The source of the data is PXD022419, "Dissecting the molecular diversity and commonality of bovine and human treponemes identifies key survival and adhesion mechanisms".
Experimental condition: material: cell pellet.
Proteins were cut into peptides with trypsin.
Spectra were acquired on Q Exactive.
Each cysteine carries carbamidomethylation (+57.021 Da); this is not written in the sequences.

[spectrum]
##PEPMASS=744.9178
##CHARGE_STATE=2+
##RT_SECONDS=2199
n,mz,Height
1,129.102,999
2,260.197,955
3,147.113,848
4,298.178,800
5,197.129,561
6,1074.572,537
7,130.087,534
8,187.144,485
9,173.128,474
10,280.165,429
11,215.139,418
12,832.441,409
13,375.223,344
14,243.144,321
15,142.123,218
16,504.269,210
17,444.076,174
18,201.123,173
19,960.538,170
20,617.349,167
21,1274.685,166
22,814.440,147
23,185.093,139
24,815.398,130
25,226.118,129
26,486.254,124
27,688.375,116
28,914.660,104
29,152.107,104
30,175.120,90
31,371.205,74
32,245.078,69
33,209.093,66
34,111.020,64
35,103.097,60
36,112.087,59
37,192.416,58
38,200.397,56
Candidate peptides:
1. LTTVNKNTIEDLK - 0.99
Mods: none
Calculated mass: 1487.8195 Da
Source protein: Selenium metabolism protein YedF (yedF, A0A0B7GUF4)
Residues the ladder does not order: T3-V4, N7-T8
Peak assignments:
m/z 129.102: y1-H2O
m/z 260.197: y2
m/z 147.113: y1
m/z 298.178: b3-H2O
m/z 197.129: b2-H2O
m/z 1074.572: y9
m/z 130.087: y1-NH3
m/z 187.144: a2
m/z 173.128: internal TV-CO
m/z 215.139: b2
m/z 832.441: y7
m/z 375.223: y3
m/z 243.144: internal NK
m/z 504.269: y4
m/z 201.123: internal TV
m/z 960.538: y8
m/z 617.349: y5
m/z 1274.685: y11
m/z 814.440: y7-H2O
m/z 486.254: y4-H2O
m/z 688.375: y12^2
m/z 245.078: internal ED